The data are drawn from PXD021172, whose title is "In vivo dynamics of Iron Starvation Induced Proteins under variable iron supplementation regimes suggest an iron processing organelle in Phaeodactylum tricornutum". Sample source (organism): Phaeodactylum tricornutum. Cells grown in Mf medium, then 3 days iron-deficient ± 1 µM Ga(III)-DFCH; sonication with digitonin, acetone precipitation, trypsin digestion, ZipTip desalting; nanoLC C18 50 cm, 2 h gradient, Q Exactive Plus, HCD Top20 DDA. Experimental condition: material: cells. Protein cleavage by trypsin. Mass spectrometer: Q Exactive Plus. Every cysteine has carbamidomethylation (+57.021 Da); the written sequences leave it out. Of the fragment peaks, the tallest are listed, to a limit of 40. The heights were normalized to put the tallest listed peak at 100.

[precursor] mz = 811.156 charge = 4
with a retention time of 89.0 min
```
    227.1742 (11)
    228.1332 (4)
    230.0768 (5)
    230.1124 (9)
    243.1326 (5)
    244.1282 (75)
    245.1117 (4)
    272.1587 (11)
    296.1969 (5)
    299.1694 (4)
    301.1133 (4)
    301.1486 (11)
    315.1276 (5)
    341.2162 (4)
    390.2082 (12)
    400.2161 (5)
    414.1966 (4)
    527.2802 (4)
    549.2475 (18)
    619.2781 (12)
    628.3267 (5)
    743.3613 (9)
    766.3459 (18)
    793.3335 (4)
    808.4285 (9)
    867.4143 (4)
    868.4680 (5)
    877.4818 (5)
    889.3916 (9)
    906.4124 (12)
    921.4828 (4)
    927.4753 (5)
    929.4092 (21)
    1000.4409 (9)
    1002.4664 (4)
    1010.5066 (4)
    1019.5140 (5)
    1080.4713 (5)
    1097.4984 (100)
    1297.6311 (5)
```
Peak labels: {"y(3) +SQR": 390.2082, "y(5) +ND": 619.2781, "y(6) +F": 766.3459, "y(7) +Y": 929.4092, "y(8) +A": 1000.4409, "y(9) +P": 1097.4984, "y(9)(2+)": 549.2475, "b(2) +LI": 227.1742, "b(3) +N": 341.2162, "b(5) +DA": 527.2802, "b(6) +T": 628.3267, "b(7) +D": 743.3613, "b(8) +Y": 906.4124, "y(9)-17": 1080.4713, "y(18)-18(2+)": 1010.5066, "b(8)-17": 889.3916, "b(9)-17": 1002.4664, "internal IN": 228.1332, "internal ND": 230.0768, "internal TQ": 230.1124, "internal LGQ": 299.1694, "internal NDA": 301.1133, "internal TQA": 301.1486, "internal GQE": 315.1276, "internal VTQA": 400.2161, "internal INDA": 414.1966}
Proposed peptide: LINDATDYLGQEVTQAVITVPAYFNDSQR
Probability correct: 99%
Mods: none
Elemental formula: C143H221N37O49
Monoisotopic mass: 3240.5939 Da
Share of listed intensity explained: 68%
Protein: Chaperone protein dnaK (dnaK, A0T0H7)
Residues: 123-151
Precursor neutral mass: 3240.595 Da
Residues the ladder does not order: D4-A5, L9-V20, N25-D26, S27-R29